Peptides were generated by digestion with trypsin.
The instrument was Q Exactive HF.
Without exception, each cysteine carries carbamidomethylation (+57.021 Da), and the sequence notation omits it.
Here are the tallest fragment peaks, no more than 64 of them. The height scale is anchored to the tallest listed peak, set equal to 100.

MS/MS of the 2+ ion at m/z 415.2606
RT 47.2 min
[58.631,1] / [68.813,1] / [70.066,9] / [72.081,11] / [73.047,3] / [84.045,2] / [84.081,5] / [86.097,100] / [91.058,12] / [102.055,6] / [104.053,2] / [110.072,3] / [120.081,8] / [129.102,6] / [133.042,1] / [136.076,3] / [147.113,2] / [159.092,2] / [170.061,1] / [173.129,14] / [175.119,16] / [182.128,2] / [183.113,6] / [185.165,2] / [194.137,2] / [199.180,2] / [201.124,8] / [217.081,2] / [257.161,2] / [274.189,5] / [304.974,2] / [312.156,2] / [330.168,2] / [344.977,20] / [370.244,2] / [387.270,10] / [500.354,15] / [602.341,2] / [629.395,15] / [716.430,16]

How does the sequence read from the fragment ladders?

Precursor: m/z 415.2606; charge: 2+; neutral mass: 828.507 Da.

For the y series, read from the C-terminus and start from water plus a proton (19.018):
y1 175.119: +156.101 = R
y2 274.189: +99.070 = V
y3 387.270: +113.081 = L/I
y4 500.354: +113.084 = L/I
y5 629.395: +129.041 = E
y6 716.430: +87.035 = S
Last y -> MH+ (whole peptide): 113.08 = L/I

Here is the b series, read from the N-terminus and starting from a proton (1.007):
b2 201.124: +200.117 = a gap that may be L/I + S, or T + V (this step gives no order)
b3 330.168: +129.044 = E

Assigned peptide LSEILVR, theoretical mass 828.507 Da. Caveat: nothing in these steps tells L from I.

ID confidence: high, 99%
Ions assigned:
72.081	imm. V
84.045	imm. E-H2O
86.097	imm. L/I
102.055	imm. E
173.129	a2
175.119	y1
183.113	b2-H2O
201.124	b2
217.081	int. SE
257.161	y2-NH3
274.189	y2
312.156	b3-H2O
330.168	b3
370.244	y3-NH3
387.270	y3
500.354	y4
629.395	y5
716.430	y6